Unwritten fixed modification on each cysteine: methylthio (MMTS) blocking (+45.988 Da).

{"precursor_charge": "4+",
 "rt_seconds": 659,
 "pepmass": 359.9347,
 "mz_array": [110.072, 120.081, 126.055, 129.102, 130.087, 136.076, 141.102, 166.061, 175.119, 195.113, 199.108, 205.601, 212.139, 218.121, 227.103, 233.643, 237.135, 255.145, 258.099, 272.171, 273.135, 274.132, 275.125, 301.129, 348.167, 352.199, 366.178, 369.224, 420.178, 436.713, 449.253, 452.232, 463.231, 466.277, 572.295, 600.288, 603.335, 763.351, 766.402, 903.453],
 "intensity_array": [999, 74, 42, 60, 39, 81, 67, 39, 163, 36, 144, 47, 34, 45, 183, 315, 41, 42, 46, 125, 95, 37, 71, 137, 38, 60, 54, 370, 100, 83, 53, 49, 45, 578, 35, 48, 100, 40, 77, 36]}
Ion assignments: y1 +R = 175.12 | y2 +P = 272.17 | y3 +P = 369.22 | y4 +P = 466.28 | y4(2+) = 233.64 | y5 +H = 603.34 | y6 +Y = 766.40 | y7 +H = 903.45 | y7(2+) = 452.23 | y2-NH3 = 255.15 | y3-NH3 = 352.20 | y4-NH3 = 449.25 | a2 = 141.10 | int PP = 195.11 | int PE-CO = 199.11 | int PE = 227.10 | int VH = 237.14 | int HY-CO = 273.14 | int HH = 275.13 | int HY = 301.13 | int EVH-H2O = 348.17 | int EVH = 366.18 | int PEVH = 463.23 | int PEVHH = 600.29 | int PEVHHY = 763.35 | H immonium = 110.07 | Y immonium = 136.08
Interpretation: APEVHHYHPPPR
Confidence: 0.99
Formula: C66H93N21O16; Calculated mass: 1435.7109 Da; Matched intensity: 86%; Cleavages seen: 7 of 11; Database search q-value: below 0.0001; Source protein: Uncharacterized protein LOC103524647 isoform X1 (LOC103524647, A0A1S3DUM4); Measured neutral mass: 1435.710 Da; Order not fixed by the main ion series: A1-H5

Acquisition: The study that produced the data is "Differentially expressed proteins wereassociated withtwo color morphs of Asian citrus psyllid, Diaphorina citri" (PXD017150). Sample from Diaphorina citri. Proteins were proteolysed with trypsin. Spectrometer: Q Exactive.